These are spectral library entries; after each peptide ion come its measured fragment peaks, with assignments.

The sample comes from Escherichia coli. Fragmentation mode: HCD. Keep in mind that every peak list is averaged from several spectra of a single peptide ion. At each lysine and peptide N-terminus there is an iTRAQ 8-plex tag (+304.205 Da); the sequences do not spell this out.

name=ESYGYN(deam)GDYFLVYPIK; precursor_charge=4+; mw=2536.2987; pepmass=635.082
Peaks
* 101.072 0.018
* 102.056 0.021 [imm E]
* 103.055 0.023
* 104.054 0.020
* 110.072 0.014
* 129.103 0.018
* 136.076 1.000 [imm Y]
* 139.087 0.019
* 141.103 0.022
* 143.100 0.032
* 145.101 0.036
* 145.111 0.014
* 147.109 0.032
* 149.118 0.022
* 153.110 0.017
* 163.099 0.020
* 166.103 0.062
* 173.056 0.019 [internal-N(deam)G]
* 175.120 0.028
* 183.150 0.096 [internal-PI-CO]
* 193.098 0.024
* 201.184 0.093
* 203.185 0.028
* 205.191 0.033
* 211.144 0.021 [internal-PI]
* 219.194 0.091
* 221.195 0.020
* 223.202 0.029
* 233.131 0.024
* 233.167 0.015 [internal-FL-CO]
* 251.103 0.022 [internal-SY]
* 259.095 0.022
* 261.161 0.014 [internal-FL]
* 279.099 0.014 [internal-YN(deam)]
* 283.146 0.015 [internal-YF-CO]
* 288.084 0.063 [internal-N(deam)GD]
* 297.164 0.014
* 305.211 0.039 [cleaved tag]
* 311.141 0.021 [internal-YF]
* 331.232 0.107 [y3++]
* 356.147 0.021
* 412.763 0.026 [y4++]
* 420.240 0.017
* 434.254 0.113 [b1+]
* 451.153 0.026 [internal-YN(deam)GD]
* 451.318 0.249 [y1+]
* 493.292 0.017 [a2+]
* 503.276 0.062 [b2-H2O+]
* 519.308 0.017
* 521.288 0.105 [b2+]
* 564.402 0.065 [y2+]
* 570.223 0.014
* 598.216 0.020
* 656.352 0.027 [a3+]
* 661.456 0.214 [y3+]
* 666.362 0.020
* 684.351 0.045 [b3+]
* 741.372 0.119 [b4+]
* 824.521 0.056 [y4+]
* 904.439 0.043 [b5+]
* 1019.457 0.016 [b6+]
* 1191.516 0.069 [b8+]
* 1354.578 0.048 [b9+]
* 1501.644 0.022 [b10+]
END
Match confidence: 0.99

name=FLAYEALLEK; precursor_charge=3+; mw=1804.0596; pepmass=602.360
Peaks
* 101.072 0.083
* 102.056 0.338 [imm E]
* 110.072 0.241
* 129.103 0.058
* 130.066 0.074
* 136.077 1.000 [imm Y]
* 139.088 0.081
* 141.094 0.055
* 141.103 0.065
* 143.101 0.114
* 143.111 0.042
* 145.101 0.134
* 145.111 0.071
* 147.109 0.109
* 149.117 0.085
* 157.134 0.053 [internal-LA-CO]
* 159.093 0.048
* 163.099 0.054
* 163.112 0.045
* 165.119 0.038
* 166.103 0.223
* 185.130 0.042 [internal-LA]
* 199.182 0.069
* 201.184 0.395
* 203.185 0.103
* 205.192 0.159
* 207.114 0.050 [internal-AY-CO]
* 215.141 0.077 [internal-LE-CO]
* 219.195 0.337
* 221.195 0.088
* 223.202 0.116
* 233.133 0.044
* 235.110 0.046 [internal-AY]
* 243.136 0.049 [internal-LE]
* 244.094 0.048
* 259.094 0.039
* 265.120 0.041 [internal-YE-CO]
* 293.115 0.168 [internal-YE]
* 305.212 0.188 [cleaved tag]
* 318.705 0.081
* 344.166 0.050
* 364.153 0.058 [internal-AYE]
* 400.237 0.062
* 418.298 0.065
* 424.286 0.066 [a1+]
* 451.319 0.530 [y1+]
* 452.277 0.308
* 461.305 0.196
* 464.760 0.048
* 537.372 0.052 [a2+]
* 562.352 0.117 [y2-H2O+]
* 565.366 0.359 [b2+]
* 580.362 0.442 [y2+]
* 608.410 0.050 [a3+]
* 635.408 0.038
* 636.404 0.752 [b3+]
* 693.448 0.258 [y3+]
* 693.890 0.066
* 771.475 0.047 [a4+]
* 799.468 0.277 [b4+]
* 806.531 0.054 [y4+]
* 928.511 0.358 [b5+]
* 999.550 0.357 [b6+]
* 1112.636 0.061 [b7+]
END
Match confidence: 0.99

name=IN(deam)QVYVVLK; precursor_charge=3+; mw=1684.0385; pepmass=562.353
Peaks
* 101.072 0.110 [imm Q]
* 102.056 0.065
* 110.072 0.263
* 129.103 0.057
* 136.077 1.000 [imm Y]
* 139.088 0.066
* 141.094 0.057
* 141.103 0.072
* 143.102 0.082
* 143.110 0.058
* 145.101 0.119
* 145.111 0.053
* 147.109 0.109
* 149.118 0.073
* 153.109 0.081
* 163.112 0.048
* 166.103 0.077
* 175.120 0.066
* 185.166 0.054
* 201.184 0.350
* 203.185 0.103
* 205.192 0.133
* 215.122 0.058
* 216.099 0.040 [internal-N(deam)Q-CO]
* 219.195 0.316
* 221.195 0.084
* 223.202 0.104
* 229.119 0.042
* 233.133 0.053
* 235.145 0.085 [internal-VY-CO]
* 244.094 0.046 [internal-N(deam)Q]
* 263.141 0.049 [internal-VY]
* 305.211 0.162 [cleaved tag]
* 323.223 0.082
* 331.195 0.051
* 376.249 0.050
* 380.730 0.043
* 386.745 0.064
* 418.296 0.175 [b1+]
* 440.283 0.112
* 451.318 0.617 [y1+]
* 454.278 0.047
* 468.276 0.173
* 516.270 0.050
* 524.819 0.081
* 533.324 0.211 [b2+]
* 560.336 0.065
* 564.403 0.486 [y2+]
* 611.377 0.050
* 631.296 0.044
* 633.390 0.041 [a3+]
* 646.893 0.072
* 661.384 0.461 [b3+]
* 663.477 0.124 [y3+]
* 702.336 0.047
* 703.443 0.047
* 732.461 0.049 [a4+]
* 744.901 0.046
* 753.908 0.149
* 760.453 0.422 [b4+]
* 762.419 0.044
* 762.568 0.041
* 923.518 0.220 [b5+]
* 1022.588 0.075 [b6+]
END
Match confidence: 0.99

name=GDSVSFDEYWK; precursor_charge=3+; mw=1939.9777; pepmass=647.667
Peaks
* 102.056 0.175 [imm E]
* 110.073 0.201
* 129.104 0.057
* 130.066 0.125
* 130.087 0.050
* 132.082 0.143
* 136.077 1.000 [imm Y]
* 139.088 0.090
* 141.094 0.063
* 141.104 0.062
* 143.102 0.118
* 145.101 0.102
* 145.111 0.084
* 147.110 0.116
* 149.118 0.093
* 153.110 0.053
* 159.093 0.687 [imm W]
* 159.105 0.061
* 160.089 0.082
* 161.112 0.051
* 163.112 0.057
* 166.103 0.072
* 170.062 0.093
* 172.109 0.127
* 172.126 0.407
* 175.120 0.046
* 185.058 0.052
* 189.135 0.211
* 190.119 0.240
* 191.083 0.066
* 201.185 0.418
* 203.185 0.151
* 205.192 0.152
* 207.114 0.163 [internal-SF-CO]
* 219.195 0.345
* 221.196 0.123
* 223.203 0.145
* 235.109 0.115 [internal-SF]
* 245.079 0.160 [internal-DE]
* 263.105 0.119 [internal-FD]
* 272.191 0.083
* 275.177 0.047
* 290.184 0.095
* 305.212 0.133 [cleaved tag]
* 310.690 0.091 [y2-NH3++]
* 323.223 0.112
* 350.138 0.101 [internal-SFD]
* 361.193 0.151
* 362.234 0.081 [b1+]
* 440.283 0.079
* 451.319 0.737 [y1+]
* 477.260 0.283 [b2+]
* 508.342 0.064
* 546.284 0.095 [b3-H2O+]
* 564.295 0.297 [b3+]
* 635.369 0.105 [a4+]
* 637.400 0.402 [y2+]
* 645.354 0.077 [b4-H2O+]
* 663.365 0.214 [b4+]
* 732.386 0.197 [b5-H2O+]
* 750.395 0.166 [b5+]
* 800.467 0.087 [y3+]
* 1012.495 0.220 [b7+]
* 1141.539 0.182 [b8+]
END
Match confidence: 0.99